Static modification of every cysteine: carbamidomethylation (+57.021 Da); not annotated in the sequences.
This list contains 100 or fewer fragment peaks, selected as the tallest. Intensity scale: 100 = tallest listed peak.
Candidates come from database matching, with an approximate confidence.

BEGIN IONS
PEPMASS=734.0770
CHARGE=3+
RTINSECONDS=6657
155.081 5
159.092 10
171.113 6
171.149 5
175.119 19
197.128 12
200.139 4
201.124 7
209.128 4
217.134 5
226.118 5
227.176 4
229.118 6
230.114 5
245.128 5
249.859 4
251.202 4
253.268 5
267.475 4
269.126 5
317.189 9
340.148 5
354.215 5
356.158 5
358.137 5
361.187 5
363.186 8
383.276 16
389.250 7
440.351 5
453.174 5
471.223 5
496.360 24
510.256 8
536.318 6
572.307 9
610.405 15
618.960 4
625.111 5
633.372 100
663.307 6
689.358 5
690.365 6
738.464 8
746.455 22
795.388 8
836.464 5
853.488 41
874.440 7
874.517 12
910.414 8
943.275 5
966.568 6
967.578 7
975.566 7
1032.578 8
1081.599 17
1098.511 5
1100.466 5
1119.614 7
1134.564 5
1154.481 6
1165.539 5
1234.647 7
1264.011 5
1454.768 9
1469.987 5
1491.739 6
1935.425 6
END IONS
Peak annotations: [(633.372, "y5+"), (853.488, "b7+"), (496.360, "b4+"), (746.455, "y6+"), (175.119, "y1+"), (1081.599, "b9+"), (383.276, "b3+"), (610.405, "b5+"), (874.517, "y7+"), (317.189, "y5++"), (1454.768, "b13+"), (1032.578, "y9+"), (738.464, "b6+"), (1119.614, "y10+"), (1234.647, "y11+"), (967.578, "b8+ isotope"), (975.566, "y8+"), (389.250, "y3+"), (201.124, "DL-CO internal"), (229.118, "DL internal"), (966.568, "b8+"), (536.318, "y4+"), (471.223, "INQD internal"), (245.128, "PF internal"), (358.137, "NQD internal"), (230.114, "TQ internal"), (217.134, "PF-CO internal"), (836.464, "b7-NH3+"), (227.176, "LI internal")]
Peptide call: RLIINQDLDSGTQIPFITR - 99%
Modified residues: none; Chemical formula: C97H162N28O30; From protein: ARB2 cotranscriptional regulator A (arb2a, A0A8C4E0L1); Residues: 179-197

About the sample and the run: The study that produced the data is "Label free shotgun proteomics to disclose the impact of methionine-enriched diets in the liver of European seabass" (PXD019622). Sampled organism(s): Dicentrarchus labrax. Sample details: material: liver; time: 85 days of feeding. Proteolysis was carried out with trypsin. Spectra were acquired on Q Exactive.